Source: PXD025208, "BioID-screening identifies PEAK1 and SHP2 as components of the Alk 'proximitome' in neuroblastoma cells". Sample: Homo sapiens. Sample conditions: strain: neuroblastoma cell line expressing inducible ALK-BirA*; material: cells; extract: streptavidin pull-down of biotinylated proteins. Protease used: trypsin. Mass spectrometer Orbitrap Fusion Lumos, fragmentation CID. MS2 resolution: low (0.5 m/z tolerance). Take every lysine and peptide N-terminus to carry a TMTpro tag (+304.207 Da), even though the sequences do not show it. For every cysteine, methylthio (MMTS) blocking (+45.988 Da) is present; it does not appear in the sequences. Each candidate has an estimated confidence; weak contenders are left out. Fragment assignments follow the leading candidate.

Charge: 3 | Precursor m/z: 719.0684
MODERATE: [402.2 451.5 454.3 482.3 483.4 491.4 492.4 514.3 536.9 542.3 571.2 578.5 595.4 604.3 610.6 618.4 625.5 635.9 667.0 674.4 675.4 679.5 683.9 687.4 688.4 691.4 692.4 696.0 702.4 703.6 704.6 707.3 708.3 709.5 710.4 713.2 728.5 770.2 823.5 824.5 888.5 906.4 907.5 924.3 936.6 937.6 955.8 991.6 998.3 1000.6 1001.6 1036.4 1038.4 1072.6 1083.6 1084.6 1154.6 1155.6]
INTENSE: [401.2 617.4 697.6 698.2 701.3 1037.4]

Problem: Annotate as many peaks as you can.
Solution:
* 482.3 = y4+
* 595.4 = y5+
* 823.5 = y7+
* 936.6 = y8+
* 1083.6 = y9+
* 542.3 = y9++
* 1154.6 = y10+
* 770.2 = y14++
* 617.4 = b3+
* 401.2 = b5++
* 888.5 = b6+
* 1001.6 = b7+
* 1072.6 = b8+
* 536.9 = b8++
* 610.6 = b9++
* 667.0 = b10++
* 955.8 = b15++
* 691.4 = y6-NH3+
* 483.4 = y4+ iso1
* 618.4 = b3+ iso1
* 937.6 = y8+ iso1
* 1084.6 = y9+ iso1

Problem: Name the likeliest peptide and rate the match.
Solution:
* PSQPSSLAM[Oxidation]LDLLHVAR [almost certain, 99%]